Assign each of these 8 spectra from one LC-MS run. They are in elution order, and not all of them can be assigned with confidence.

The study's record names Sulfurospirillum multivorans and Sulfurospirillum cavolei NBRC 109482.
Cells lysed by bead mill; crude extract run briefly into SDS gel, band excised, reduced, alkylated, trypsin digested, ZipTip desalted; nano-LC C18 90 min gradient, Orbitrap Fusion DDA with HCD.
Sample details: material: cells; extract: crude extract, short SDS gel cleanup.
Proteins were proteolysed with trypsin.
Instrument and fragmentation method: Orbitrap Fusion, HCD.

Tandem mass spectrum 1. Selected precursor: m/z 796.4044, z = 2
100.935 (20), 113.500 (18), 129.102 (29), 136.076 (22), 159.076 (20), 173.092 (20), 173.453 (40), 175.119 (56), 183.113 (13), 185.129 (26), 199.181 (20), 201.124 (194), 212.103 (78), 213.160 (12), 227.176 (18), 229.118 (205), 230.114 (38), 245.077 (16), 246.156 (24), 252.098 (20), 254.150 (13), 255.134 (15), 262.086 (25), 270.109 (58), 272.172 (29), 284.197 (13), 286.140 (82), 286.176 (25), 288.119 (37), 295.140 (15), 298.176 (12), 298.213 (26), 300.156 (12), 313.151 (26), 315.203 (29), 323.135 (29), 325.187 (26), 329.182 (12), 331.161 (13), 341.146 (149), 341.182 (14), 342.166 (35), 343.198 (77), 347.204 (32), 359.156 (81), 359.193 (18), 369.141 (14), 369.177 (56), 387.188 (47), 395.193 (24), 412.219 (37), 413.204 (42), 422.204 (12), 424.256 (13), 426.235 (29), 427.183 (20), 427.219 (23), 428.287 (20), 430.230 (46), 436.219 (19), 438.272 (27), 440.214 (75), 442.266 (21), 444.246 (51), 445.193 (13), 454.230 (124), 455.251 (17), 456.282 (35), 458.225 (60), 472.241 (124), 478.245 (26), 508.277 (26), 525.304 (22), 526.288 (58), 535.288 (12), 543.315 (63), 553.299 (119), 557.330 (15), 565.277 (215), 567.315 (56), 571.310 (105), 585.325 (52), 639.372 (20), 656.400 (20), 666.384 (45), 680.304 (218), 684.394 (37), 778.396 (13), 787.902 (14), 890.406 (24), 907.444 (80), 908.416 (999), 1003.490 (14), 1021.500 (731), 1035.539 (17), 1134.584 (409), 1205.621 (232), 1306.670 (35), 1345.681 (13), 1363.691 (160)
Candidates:
* VEGTALILDDSMTAR, probability 0.99
Fragment annotation:
- 159.08: int(GT)
- 173.09: int(TA)
- 175.12: y1
- 185.13: int(AL)
- 199.18: int(LI-CO)
- 201.12: a2
- 212.10: int(GTA-H2O)
- 227.18: int(LI)
- 229.12: b2
- 230.11: int(GTA)
- 246.16: y2
- 270.11: int(EGT-H2O)
- 286.14: b3
- 286.18: int(TAL)
- 288.12: int(EGT)
- 298.21: int(ALI)
- 343.20: int(GTAL)
- 347.20: y3
- 359.16: int(EGTA)
- 359.19: a4
- 369.18: b4-H2O
- 387.19: b4
- 430.23: a5
- 440.21: b5-H2O
- 458.23: b5
- 478.25: y4
- 543.32: a6
- 553.30: b6-H2O
- 565.28: y5
- 571.31: b6
- 656.40: a7
- 666.38: b7-H2O
- 680.30: y6
- 684.39: b7
- 890.41: y8-H2O
- 908.42: y8
- 1003.49: y9-H2O
- 1021.50: y9
- 1134.58: y10
- 1205.62: y11
- 1306.67: y12
- 1345.68: y13-H2O
- 1363.69: y13

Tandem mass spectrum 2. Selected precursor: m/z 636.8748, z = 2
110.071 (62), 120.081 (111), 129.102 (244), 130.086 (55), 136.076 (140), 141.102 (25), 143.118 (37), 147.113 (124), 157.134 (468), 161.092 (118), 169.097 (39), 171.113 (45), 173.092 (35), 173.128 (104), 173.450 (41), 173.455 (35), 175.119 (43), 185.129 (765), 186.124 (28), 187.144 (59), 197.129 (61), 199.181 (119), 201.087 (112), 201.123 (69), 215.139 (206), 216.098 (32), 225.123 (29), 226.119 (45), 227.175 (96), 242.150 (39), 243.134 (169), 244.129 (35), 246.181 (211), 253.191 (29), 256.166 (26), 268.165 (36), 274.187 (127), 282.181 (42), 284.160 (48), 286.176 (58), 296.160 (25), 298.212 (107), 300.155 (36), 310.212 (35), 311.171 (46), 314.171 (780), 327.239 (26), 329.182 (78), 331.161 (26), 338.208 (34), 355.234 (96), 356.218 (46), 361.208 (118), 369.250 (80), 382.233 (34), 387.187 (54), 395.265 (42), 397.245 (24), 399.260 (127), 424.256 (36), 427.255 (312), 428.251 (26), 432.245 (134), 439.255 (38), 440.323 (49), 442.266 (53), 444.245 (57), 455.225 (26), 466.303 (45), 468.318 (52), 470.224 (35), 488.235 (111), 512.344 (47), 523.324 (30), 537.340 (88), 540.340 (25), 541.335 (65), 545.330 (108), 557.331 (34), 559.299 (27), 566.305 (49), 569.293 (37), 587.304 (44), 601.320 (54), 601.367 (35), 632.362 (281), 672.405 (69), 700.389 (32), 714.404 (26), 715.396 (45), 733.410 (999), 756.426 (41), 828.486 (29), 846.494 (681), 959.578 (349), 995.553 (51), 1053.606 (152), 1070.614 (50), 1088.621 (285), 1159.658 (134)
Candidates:
* LAELITSLADVK, probability 0.99
Fragment annotation:
- 129.10: y1-H2O
- 130.09: y1-NH3
- 147.11: y1
- 157.13: a2
- 173.09: int(AE-CO)
- 173.13: int(SL-CO)
- 185.13: b2
- 187.14: int(IT-CO)
- 197.13: int(IT-H2O)
- 199.18: int(LI-CO)
- 201.09: int(AE)
- 201.12: int(SL)
- 215.14: int(IT)
- 225.12: int(EL-H2O)
- 227.18: int(LI)
- 243.13: int(EL)
- 246.18: y2
- 286.18: a3
- 296.16: b3-H2O
- 300.16: int(LAD)
- 314.17: b3
- 338.21: int(ELI-H2O)
- 356.22: int(ELI)
- 361.21: y3
- 387.19: int(SLAD)
- 399.26: a4
- 427.26: b4
- 432.25: y4
- 512.34: a5
- 540.34: b5
- 545.33: y5
- 632.36: y6
- 715.40: y7-H2O
- 733.41: y7
- 828.49: y8-H2O
- 846.49: y8
- 959.58: y9
- 1070.61: y10-H2O
- 1088.62: y10
- 1159.66: y11

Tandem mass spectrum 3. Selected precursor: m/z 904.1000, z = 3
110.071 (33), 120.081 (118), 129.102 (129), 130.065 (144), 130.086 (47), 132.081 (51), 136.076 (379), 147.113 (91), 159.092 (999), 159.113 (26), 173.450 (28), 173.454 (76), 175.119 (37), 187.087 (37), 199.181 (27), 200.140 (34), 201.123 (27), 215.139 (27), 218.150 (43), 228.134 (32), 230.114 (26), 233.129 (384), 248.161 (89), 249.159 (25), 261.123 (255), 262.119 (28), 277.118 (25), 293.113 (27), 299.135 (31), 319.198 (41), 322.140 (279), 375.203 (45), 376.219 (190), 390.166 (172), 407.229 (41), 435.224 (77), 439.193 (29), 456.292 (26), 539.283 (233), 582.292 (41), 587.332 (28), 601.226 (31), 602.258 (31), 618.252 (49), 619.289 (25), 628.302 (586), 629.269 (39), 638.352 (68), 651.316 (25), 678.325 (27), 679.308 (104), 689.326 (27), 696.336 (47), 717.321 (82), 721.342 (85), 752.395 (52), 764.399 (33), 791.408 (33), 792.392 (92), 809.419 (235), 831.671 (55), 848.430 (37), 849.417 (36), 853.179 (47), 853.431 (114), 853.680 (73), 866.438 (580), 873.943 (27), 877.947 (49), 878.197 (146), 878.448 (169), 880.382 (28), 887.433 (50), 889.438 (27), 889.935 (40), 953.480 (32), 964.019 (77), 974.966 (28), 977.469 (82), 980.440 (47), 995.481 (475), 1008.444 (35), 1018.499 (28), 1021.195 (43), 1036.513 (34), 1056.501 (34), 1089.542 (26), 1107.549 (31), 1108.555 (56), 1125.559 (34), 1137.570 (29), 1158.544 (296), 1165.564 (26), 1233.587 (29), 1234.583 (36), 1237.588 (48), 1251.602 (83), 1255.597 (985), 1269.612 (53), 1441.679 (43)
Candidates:
* TGYIFNLGSTAGSWPYEGGNVYGATK, probability 0.99
Fragment annotation:
- 120.08: imm. F
- 129.10: y1-H2O
- 130.09: y1-NH3
- 136.08: imm. Y
- 147.11: y1
- 159.09: imm. W
- 200.14: int(NL-CO)
- 228.13: int(NL)
- 230.11: int(TAG)
- 233.13: int(PY-CO)
- 248.16: y2
- 261.12: int(PY)
- 262.12: int(FN)
- 293.11: int(YE)
- 319.20: y3
- 322.14: b3
- 375.20: int(IFN)
- 376.22: y4
- 390.17: int(PYE)
- 407.23: a4
- 435.22: b4
- 539.28: y5
- 582.29: b5
- 618.25: int(PYEGGN)
- 628.30: y12 2+
- 638.35: y6
- 678.33: b6-H2O
- 679.31: b6-NH3
- 696.34: b6
- 721.34: y13 2+
- 752.40: y7
- 791.41: b7-H2O
- 792.39: b7-NH3
- 809.42: b7
- 848.43: b8-H2O
- 849.42: b8-NH3
- 866.44: b8
- 953.48: b9
- 977.47: y10-H2O
- 995.48: y10
- 1036.51: b10-H2O
- 1107.55: b11-H2O
- 1125.56: b11
- 1158.54: y11
- 1165.56: b12-NH3
- 1237.59: y12-H2O
- 1251.60: b13-H2O
- 1255.60: y12
- 1269.61: b13
- 1441.68: y13

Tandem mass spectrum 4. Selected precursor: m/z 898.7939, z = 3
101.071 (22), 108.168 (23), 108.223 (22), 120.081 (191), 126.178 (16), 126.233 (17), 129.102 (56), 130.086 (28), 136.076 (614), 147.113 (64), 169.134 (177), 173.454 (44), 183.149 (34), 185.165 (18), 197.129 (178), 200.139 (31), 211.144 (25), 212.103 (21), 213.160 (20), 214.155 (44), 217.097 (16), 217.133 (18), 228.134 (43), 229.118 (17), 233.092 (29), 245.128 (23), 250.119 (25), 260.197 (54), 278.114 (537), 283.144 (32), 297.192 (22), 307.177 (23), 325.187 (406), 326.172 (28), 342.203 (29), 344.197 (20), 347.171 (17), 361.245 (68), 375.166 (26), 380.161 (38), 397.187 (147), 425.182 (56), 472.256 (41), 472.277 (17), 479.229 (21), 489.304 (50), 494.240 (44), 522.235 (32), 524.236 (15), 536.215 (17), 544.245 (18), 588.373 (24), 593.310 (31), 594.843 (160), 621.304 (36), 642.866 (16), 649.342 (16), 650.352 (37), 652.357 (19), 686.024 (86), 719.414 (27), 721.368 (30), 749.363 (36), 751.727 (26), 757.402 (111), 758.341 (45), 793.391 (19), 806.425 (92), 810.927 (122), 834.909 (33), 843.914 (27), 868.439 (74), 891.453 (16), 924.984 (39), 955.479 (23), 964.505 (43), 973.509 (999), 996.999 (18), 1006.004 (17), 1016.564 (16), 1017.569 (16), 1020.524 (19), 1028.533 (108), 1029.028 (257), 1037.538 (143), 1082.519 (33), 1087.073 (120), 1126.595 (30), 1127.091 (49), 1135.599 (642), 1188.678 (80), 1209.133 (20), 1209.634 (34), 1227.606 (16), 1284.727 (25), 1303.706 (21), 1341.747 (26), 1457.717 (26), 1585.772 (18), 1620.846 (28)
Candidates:
* GGYFPVQPIDSMVDLRAEMVQTLK, probability 0.99
Fragment annotation:
- 101.07: imm. Q
- 120.08: imm. F
- 129.10: y1-H2O
- 130.09: y1-NH3
- 136.08: imm. Y
- 147.11: y1
- 169.13: int(PV-CO)
- 183.15: int(PI-CO)
- 197.13: int(PV)
- 200.14: int(VQ-CO)
- 211.14: int(PI)
- 217.13: int(FP-CO)
- 228.13: int(VQ)
- 229.12: int(ID)
- 245.13: int(FP)
- 250.12: a3
- 260.20: y2
- 278.11: b3
- 325.19: int(PVQ)
- 326.17: int(PID)
- 344.20: int(FPV)
- 361.25: y3
- 397.19: a4
- 425.18: b4
- 472.26: int(FPVQ)
- 472.28: y4-NH3
- 489.30: y4
- 494.24: a5
- 522.24: b5
- 544.25: int(PIDSM)
- 588.37: y5
- 593.31: a6
- 594.84: y10 2+
- 621.30: b6
- 650.35: int(PVQPID)
- 652.36: y11 2+
- 719.41: y6
- 721.37: a7
- 749.36: b7
- 806.43: y21 3+
- 810.93: y14 2+
- 868.44: y15 2+
- 924.98: y16 2+
- 964.51: y17-H2O 2+
- 973.51: y17 2+
- 1028.53: y18-H2O 2+
- 1029.03: y18-NH3 2+
- 1037.54: y18 2+
- 1087.07: y19 2+
- 1126.60: y20-H2O 2+
- 1127.09: y20-NH3 2+
- 1135.60: y20 2+
- 1188.68: y10
- 1209.13: y21 2+
- 1209.63: y21 2+ 13C
- 1303.71: y11
- 1620.85: y14

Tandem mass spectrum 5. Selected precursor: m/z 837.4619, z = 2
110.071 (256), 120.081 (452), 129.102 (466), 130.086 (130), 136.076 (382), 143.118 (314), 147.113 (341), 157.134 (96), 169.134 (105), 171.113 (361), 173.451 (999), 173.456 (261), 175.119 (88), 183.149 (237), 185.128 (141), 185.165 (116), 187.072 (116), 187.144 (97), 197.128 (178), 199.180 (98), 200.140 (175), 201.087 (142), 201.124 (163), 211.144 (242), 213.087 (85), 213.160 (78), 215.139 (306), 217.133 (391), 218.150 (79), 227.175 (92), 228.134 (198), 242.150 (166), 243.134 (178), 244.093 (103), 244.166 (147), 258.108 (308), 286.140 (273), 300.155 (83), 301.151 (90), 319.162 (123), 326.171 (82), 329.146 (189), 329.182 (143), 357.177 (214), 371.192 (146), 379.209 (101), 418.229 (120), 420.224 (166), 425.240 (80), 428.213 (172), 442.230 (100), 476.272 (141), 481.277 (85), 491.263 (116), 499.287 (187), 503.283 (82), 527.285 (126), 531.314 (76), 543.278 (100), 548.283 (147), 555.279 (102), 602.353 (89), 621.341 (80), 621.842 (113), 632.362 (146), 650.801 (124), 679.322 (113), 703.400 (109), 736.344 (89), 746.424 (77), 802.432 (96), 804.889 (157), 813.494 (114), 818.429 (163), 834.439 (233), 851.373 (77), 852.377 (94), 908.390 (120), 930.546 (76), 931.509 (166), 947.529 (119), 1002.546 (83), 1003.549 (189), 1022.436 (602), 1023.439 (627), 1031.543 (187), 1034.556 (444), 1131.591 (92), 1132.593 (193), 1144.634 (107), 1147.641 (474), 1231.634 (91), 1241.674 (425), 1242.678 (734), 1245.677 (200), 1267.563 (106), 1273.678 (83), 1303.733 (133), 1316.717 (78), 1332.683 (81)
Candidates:
* GIAEGVISIMAGVSLEK, probability 0.99
Fragment annotation:
- 129.10: y1-H2O
- 130.09: y1-NH3
- 143.12: a2
- 147.11: y1
- 171.11: b2
- 242.15: b3
- 371.19: b4
- 428.21: b5
- 476.27: y4
- 499.29: a6
- 527.29: b6
- 632.36: y6
- 703.40: y7
- 834.44: y8
- 947.53: y9
- 1034.56: y10
- 1147.64: y11
- 1303.73: y13

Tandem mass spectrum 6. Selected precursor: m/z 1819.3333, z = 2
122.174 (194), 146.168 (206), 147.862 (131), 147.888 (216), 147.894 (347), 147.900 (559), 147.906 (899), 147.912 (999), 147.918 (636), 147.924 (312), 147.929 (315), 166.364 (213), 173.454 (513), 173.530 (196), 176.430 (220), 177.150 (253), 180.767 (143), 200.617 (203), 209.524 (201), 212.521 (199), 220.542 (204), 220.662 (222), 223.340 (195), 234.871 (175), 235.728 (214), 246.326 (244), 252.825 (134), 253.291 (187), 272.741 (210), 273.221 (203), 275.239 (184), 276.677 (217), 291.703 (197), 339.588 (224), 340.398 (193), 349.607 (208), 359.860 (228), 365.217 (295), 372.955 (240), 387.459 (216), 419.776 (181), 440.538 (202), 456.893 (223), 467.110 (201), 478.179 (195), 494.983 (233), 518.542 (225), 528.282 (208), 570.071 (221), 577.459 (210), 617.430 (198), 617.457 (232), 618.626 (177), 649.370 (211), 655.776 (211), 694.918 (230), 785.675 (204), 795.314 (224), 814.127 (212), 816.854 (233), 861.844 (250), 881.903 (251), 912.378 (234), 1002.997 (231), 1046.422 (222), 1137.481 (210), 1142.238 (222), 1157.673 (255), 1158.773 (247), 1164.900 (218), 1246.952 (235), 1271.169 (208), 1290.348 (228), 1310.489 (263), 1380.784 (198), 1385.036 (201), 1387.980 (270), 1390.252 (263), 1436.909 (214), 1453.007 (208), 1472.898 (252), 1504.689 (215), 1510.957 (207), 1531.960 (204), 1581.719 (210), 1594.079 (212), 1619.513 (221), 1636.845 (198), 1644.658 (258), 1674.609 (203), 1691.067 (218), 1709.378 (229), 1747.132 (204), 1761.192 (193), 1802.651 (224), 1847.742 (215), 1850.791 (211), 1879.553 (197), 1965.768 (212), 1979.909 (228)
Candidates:
* VGEVGFTLGAQDYYNSFEDSTTADDSINLYAFK, probability 0.60
Fragment annotation:
- 365.22: y3
- 528.28: y4

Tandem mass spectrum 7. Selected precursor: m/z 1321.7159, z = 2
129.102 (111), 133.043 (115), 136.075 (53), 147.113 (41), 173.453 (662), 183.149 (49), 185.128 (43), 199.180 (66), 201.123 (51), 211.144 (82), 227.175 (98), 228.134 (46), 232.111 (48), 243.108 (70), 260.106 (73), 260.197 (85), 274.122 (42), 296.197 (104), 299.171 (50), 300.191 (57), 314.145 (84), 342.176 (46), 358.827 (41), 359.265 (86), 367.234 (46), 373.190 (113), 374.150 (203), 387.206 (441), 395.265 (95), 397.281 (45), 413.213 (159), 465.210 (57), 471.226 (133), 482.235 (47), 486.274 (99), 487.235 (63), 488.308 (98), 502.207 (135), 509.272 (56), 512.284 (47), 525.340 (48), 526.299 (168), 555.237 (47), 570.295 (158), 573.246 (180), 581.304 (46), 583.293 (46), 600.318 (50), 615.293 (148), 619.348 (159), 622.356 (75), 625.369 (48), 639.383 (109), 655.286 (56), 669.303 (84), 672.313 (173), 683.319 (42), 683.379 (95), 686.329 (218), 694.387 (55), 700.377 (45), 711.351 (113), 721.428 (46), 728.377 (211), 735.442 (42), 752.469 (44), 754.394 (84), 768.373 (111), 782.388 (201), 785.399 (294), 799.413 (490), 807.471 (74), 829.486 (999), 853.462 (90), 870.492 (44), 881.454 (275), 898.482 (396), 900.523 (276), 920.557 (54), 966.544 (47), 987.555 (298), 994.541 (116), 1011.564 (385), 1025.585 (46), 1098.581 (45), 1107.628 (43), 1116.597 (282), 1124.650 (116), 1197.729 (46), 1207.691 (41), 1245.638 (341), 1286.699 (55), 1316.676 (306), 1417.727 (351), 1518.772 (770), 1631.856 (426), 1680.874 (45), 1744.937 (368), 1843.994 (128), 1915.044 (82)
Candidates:
* IIC[Carbamidomethyl]VNQAVLLTTAEESAPIMEVLK, probability 0.99
Fragment annotation:
- 129.10: y1-H2O
- 133.04: imm. C(cam)
- 147.11: y1
- 183.15: int(PI-CO)
- 199.18: a2
- 211.14: int(PI)
- 227.18: b2
- 232.11: int(C[Carbamidomethyl]V-CO)
- 243.11: int(NQ)
- 260.11: int(C[Carbamidomethyl]V)
- 260.20: y2
- 274.12: int(IC[Carbamidomethyl])
- 299.17: int(QAV)
- 314.15: int(NQA)
- 342.18: int(VNQ)
- 359.27: y3
- 373.19: int(IC[Carbamidomethyl]V)
- 374.15: int(C[Carbamidomethyl]VN)
- 387.21: b3
- 397.28: int(AVLL)
- 413.21: int(VNQA)
- 471.23: int(PIME)
- 486.27: b4
- 487.24: int(IC[Carbamidomethyl]VN)
- 488.31: y4
- 502.21: int(C[Carbamidomethyl]VNQ)
- 570.30: int(PIMEV)
- 583.29: b5-NH3
- 600.32: b5
- 619.35: y5
- 683.38: int(PIMEVL)
- 700.38: a6
- 711.35: b6-NH3
- 728.38: b6
- 782.39: b7-NH3
- 799.41: b7
- 829.49: y7
- 870.49: a8
- 881.45: b8-NH3
- 898.48: b8
- 900.52: y8
- 987.56: y9
- 994.54: b9-NH3
- 1011.56: b9
- 1098.58: y10-H2O
- 1107.63: b10-NH3
- 1116.60: y10
- 1124.65: b10
- 1207.69: b11-H2O
- 1245.64: y11
- 1316.68: y12
- 1417.73: y13
- 1518.77: y14
- 1631.86: y15
- 1744.94: y16
- 1843.99: y17
- 1915.04: y18

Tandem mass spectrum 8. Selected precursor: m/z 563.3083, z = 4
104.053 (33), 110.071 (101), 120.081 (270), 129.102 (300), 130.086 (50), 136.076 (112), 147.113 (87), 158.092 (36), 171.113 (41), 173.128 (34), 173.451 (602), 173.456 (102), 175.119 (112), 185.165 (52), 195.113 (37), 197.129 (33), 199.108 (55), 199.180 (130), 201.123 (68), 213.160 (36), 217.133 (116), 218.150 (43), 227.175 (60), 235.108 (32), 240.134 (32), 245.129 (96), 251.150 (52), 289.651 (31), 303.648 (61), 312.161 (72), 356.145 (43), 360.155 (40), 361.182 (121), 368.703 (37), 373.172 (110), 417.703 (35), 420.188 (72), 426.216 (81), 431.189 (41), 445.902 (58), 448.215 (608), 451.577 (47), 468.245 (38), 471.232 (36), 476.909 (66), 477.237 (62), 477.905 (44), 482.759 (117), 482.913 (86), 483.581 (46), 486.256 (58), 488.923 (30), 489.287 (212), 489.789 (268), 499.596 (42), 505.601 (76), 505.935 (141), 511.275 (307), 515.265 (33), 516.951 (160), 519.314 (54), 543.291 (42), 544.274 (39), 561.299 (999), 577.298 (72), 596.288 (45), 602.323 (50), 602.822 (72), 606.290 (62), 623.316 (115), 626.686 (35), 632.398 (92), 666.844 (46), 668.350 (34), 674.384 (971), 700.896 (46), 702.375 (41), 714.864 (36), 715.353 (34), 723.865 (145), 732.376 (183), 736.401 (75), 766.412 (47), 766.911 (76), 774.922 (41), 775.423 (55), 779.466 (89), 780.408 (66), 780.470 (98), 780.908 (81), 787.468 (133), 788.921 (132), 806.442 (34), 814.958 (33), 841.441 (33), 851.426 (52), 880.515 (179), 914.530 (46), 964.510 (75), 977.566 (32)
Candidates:
* KEDIHIDLKENQIIISGER, probability 0.70
* KEDIHIDLKENQLIISGER, probability 0.30
The I/L forms fit the peaks equally well.
Fragment annotation for the first candidate:
- 110.07: imm. H
- 158.09: y1-NH3
- 173.13: int(IS-CO)
- 175.12: y1
- 199.18: int(II-CO)
- 201.12: int(IS)
- 227.18: int(II)
- 240.13: b2-H2O
- 251.15: int(IH)
- 303.65: b5-NH3 2+
- 312.16: b5 2+
- 356.15: b3-NH3
- 361.18: y3
- 368.70: b6 2+
- 373.17: b3
- 417.70: b7-NH3 2+
- 426.22: b7 2+
- 431.19: y4-NH3
- 445.90: b11 3+
- 448.22: y4
- 468.25: b4-H2O
- 482.76: b8 2+
- 486.26: b4
- 543.29: y5-H2O
- 544.27: y5-NH3
- 561.30: y5
- 602.32: b10-H2O 2+
- 602.82: b10-H2O 2+ 13C
- 606.29: b5-NH3
- 623.32: b5
- 626.69: y16 3+
- 668.35: b11 2+
- 674.38: y6
- 723.87: b12-NH3 2+
- 732.38: b12 2+
- 736.40: b6
- 780.41: b13-NH3 2+
- 780.91: b13-NH3 2+ 13C
- 787.47: y7
- 788.92: b13 2+
- 851.43: b7
- 964.51: b8